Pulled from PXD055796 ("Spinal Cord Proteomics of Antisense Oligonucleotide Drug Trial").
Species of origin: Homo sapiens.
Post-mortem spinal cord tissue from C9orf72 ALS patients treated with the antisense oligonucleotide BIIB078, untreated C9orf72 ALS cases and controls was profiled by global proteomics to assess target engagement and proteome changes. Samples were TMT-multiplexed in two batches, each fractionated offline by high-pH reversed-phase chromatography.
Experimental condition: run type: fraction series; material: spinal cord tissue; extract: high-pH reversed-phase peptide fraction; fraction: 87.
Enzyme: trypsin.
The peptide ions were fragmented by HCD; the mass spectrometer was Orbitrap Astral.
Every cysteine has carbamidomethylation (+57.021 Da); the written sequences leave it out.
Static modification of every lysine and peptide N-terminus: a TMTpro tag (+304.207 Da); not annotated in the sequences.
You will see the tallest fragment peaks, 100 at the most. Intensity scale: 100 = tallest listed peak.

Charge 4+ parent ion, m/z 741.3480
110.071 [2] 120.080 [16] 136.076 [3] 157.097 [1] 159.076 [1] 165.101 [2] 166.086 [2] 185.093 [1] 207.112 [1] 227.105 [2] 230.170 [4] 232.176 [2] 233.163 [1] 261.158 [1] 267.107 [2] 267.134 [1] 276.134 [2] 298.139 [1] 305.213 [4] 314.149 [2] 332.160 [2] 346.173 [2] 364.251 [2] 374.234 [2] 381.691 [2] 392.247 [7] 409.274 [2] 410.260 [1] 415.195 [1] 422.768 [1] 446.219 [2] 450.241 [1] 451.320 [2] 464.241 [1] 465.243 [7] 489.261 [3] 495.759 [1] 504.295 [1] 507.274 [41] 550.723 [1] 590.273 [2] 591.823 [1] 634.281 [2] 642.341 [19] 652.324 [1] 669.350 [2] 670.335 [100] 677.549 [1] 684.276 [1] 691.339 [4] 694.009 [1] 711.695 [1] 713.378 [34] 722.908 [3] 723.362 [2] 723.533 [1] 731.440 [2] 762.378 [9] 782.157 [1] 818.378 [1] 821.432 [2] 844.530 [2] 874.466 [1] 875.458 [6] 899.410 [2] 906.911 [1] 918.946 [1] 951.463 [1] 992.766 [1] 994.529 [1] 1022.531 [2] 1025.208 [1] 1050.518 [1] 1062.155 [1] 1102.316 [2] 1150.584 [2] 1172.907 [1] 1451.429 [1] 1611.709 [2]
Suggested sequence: CPEALFQPSFLGMESCGIHETTF (confidence 90%)
Modifications: only the fixed ones
Molecular formula: C125[13C]7H197N29[15N]2O40S3
Explained intensity: 17%
Bonds covered: 9 of 22
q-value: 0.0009
Stretches of unproven order: P2-E3, P8-I18, H19-T21
Peak labels: 110.071 = immonium H; 120.080 = immonium F; 166.086 = y1+; 267.134 = y2+; 305.213 = intact tag; 465.243 = b1+; 634.281 = y5+; 691.339 = b3+; 762.378 = b4+; 875.458 = b5+; 906.911 = y16++; 994.529 = a6+; 1022.531 = b6+; 1150.584 = b7+